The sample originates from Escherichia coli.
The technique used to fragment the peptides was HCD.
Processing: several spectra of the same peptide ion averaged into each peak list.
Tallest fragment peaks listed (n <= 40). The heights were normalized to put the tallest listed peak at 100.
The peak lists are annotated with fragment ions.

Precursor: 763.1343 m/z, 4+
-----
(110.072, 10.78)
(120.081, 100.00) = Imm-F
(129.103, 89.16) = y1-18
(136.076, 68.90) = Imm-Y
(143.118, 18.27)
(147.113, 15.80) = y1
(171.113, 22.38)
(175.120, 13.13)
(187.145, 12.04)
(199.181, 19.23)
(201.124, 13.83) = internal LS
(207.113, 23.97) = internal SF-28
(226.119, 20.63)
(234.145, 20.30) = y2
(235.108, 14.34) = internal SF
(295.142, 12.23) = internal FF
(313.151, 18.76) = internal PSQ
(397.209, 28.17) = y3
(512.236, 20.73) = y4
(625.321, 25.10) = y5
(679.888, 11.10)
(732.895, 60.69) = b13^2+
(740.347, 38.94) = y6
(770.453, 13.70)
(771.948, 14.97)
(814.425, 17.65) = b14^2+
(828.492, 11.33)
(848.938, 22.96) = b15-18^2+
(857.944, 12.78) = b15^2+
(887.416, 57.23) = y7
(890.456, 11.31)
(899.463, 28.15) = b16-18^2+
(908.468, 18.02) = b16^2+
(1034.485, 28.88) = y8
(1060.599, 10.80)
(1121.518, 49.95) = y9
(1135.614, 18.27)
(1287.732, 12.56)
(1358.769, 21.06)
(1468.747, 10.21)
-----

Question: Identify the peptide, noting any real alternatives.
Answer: SNKPSQIIRPLDDYSTLSFFDLDYSK (99%)

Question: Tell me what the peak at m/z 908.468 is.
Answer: Assignment for m/z 908.468: b16^2+, i.e. the first 16 residues (SNKPSQIIRPLDDYST), charge 2+.

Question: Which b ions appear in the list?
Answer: b13, b14, b15 and b16.

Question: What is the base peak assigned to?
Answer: m/z 120.081 corresponds to Imm-F, i.e. the immonium ion of phenylalanine.

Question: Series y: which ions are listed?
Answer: y1, y2, y3, y4, y5, y6, y7, y8 and y9.